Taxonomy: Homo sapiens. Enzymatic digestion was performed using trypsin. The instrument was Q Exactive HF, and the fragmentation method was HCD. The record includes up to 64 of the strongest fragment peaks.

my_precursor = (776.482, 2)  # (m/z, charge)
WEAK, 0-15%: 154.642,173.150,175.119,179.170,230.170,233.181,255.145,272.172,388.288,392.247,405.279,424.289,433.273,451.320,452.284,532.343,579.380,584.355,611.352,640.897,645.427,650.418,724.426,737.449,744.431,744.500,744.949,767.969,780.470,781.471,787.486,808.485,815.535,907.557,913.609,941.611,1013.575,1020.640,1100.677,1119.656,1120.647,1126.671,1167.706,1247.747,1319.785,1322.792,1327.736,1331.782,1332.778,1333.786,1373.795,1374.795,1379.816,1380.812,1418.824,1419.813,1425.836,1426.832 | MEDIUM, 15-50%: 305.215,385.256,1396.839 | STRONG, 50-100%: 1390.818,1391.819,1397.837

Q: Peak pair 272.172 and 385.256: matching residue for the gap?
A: They sit 113.084 apart, and that matches leucine or isoleucine (L/I) (residue mass 113.084).

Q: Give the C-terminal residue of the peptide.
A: R (arginine).

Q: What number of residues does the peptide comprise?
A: Its length is 8 residues.

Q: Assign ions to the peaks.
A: 175.119: y1 +R; 272.172: y2 +P; 385.256: y3 +L; 611.352: y5 +PE; 1100.677: y7 +GK[TMTpro]; 452.284: b1 +[TMTpro]-F; 941.611: b3 +GK[TMTpro]; 1167.706: b5 +PE; 584.355: b5^2; 640.897: b6^2 +L; 255.145: y2-NH3; 424.289: a1; 913.609: a3; 767.969: precursor-NH3^2; 305.215: cleaved tag

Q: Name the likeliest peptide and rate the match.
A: [TMTpro]-FGK[TMTpro]PELPR
Certainty: 0.95

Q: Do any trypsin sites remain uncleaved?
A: Zero.

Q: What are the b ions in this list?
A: b1, b3, b5 and b6.